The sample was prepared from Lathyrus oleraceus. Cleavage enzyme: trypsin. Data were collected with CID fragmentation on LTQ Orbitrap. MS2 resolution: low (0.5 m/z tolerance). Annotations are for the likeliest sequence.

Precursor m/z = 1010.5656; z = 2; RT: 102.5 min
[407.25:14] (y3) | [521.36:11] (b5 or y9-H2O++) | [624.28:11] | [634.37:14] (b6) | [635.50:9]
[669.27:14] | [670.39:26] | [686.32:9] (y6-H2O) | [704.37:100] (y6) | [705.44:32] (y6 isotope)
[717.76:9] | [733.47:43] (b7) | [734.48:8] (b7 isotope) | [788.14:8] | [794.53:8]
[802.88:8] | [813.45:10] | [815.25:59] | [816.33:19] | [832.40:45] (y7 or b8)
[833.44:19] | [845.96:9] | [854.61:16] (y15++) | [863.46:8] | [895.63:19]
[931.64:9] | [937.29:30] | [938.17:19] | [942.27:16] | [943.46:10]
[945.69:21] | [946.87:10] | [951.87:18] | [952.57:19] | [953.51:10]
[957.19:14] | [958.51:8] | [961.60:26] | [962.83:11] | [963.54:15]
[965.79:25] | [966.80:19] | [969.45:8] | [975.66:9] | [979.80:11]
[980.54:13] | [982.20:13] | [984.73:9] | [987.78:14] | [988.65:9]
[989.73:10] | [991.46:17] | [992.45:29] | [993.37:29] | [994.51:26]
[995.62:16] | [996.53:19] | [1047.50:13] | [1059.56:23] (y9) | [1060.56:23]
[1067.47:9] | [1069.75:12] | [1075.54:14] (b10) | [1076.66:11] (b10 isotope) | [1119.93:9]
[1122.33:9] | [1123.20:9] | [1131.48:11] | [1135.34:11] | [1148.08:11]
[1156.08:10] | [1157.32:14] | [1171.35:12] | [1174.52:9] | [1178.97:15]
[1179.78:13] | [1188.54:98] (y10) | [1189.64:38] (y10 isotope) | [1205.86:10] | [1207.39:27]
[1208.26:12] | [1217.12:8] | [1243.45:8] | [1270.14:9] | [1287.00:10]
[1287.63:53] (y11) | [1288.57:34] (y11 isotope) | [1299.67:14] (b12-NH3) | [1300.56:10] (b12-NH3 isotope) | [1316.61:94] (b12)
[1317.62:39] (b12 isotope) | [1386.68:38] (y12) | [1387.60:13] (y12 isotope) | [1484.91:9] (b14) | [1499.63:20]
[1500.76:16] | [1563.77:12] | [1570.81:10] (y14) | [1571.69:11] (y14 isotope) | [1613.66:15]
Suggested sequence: VNVHALVVENLQPAEFLK [secure, 99%]
Chemical formula: C93H150N24O26; Monoisotopic mass: 2019.1153 Da; Precursor mass error: +0.7 ppm; Precursor neutral mass: 2019.117 Da